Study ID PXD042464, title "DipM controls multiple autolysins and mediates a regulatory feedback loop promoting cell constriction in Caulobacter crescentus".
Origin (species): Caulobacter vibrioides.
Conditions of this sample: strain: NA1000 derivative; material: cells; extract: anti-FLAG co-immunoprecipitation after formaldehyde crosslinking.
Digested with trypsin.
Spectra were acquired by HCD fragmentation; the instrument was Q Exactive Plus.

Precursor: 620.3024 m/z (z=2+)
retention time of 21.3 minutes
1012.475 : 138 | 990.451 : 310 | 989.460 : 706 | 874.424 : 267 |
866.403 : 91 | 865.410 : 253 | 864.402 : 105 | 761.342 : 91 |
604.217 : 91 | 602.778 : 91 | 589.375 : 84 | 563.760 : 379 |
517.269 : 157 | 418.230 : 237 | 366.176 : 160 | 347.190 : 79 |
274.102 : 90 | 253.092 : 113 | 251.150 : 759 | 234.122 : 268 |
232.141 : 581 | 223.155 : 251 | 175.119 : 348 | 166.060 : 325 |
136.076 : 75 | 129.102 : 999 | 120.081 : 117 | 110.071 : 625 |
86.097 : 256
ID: LHDLEDLNDR
Assignment confidence: 99%
Molecular formula: C51H82N16O20
Calculated monoisotopic mass: 1238.5891 Da
Explained intensity: 51%
Source protein: phosphoenolpyruvate--protein phosphotransferase (ptsP, A0A0H3C823)
Residues: 307-316
Measured neutral mass: 1238.590 Da
Order not shown by the fragments: E5-D6, L7-D9
Marked peaks: immonium L/I (86.097), immonium H (110.071), y1 (175.119), a2 (223.155), b2 (251.150), HD internal (253.092), b3 (366.176), y4 (517.269), y9++ (563.760), y6 (761.342), y7 (874.424), y8 (989.460)